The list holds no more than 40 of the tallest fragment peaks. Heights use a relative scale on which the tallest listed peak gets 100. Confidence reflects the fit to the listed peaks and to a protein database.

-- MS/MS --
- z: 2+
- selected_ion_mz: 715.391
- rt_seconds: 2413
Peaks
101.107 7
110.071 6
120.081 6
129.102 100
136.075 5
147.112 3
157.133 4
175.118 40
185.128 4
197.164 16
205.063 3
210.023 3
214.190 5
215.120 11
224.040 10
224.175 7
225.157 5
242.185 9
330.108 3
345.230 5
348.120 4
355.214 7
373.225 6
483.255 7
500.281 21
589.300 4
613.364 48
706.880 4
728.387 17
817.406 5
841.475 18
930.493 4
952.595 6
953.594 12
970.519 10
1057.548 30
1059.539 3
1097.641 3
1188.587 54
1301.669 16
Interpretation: KIMSEIDLPLDR (prob. 65%); alternatively KIMSEIDIPLDR (prob. 30%)
These differ only by I and L, which have the same mass.
Observed mass: 1428.767 Da
Explained peaks, assuming the first: y1 175.12 | y4 500.28 | y5 613.36 | y6 728.39 | y7 841.48 | y8 970.52 | y9 1057.55 | y10 1188.59 | y11 1301.67 | b2 242.19 | b3 373.23 | b5 589.30 | b7 817.41 | b8 930.49 | y4-NH3 483.26 | b2-H2O 224.18 | b2-NH3 225.16 | b3-H2O 355.21 | a1 101.11 | a2 214.19 | a3 345.23 | p-NH3²⁺ 706.88 | int(MSE-H2O) 330.11 | int(MSE) 348.12

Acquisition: Proteolysis was carried out with trypsin. The instrument was Q Exactive HF.